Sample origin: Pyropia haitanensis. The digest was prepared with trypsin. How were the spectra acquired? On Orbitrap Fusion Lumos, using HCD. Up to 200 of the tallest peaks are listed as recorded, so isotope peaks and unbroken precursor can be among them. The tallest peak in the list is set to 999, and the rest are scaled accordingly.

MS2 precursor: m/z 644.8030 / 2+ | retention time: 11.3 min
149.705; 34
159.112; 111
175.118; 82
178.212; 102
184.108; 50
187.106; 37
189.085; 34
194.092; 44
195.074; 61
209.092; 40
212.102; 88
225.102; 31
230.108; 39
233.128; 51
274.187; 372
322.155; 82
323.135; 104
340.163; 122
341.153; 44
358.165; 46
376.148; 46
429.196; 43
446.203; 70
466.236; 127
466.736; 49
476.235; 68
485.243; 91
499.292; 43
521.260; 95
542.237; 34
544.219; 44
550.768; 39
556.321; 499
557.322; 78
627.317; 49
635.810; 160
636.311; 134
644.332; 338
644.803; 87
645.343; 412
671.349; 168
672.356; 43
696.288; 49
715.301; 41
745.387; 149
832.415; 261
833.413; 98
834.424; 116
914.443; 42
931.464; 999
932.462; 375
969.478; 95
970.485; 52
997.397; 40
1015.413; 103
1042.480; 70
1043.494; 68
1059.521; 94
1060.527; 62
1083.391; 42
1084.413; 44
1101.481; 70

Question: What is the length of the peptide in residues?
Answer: The peptide has 12 residues.

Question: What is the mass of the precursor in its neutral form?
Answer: Mass (neutral) 1287.591 Da, computed as (m/z − 1.00728) × 2.

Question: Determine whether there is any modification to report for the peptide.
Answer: No, nothing to report.

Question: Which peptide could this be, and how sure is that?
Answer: STMHSGELGDVR 99%

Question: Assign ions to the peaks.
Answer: y1 +R (175.118), y2 +V (274.187), y7 (745.387), y8 +S (832.415), y9 +H (969.478), y9^2+ (485.243), y10^2+ +M (550.768), b2 +ST (189.085), b5 +MHS (544.219), b10 (1015.413), y6-NH3 (671.349), y9-H2O^2+ (476.235), b10-H2O (997.397), precursor^2+ (644.803), y6-NH3 M+1 (672.356), y8 M+1 (833.413), y9 M+1 (970.485)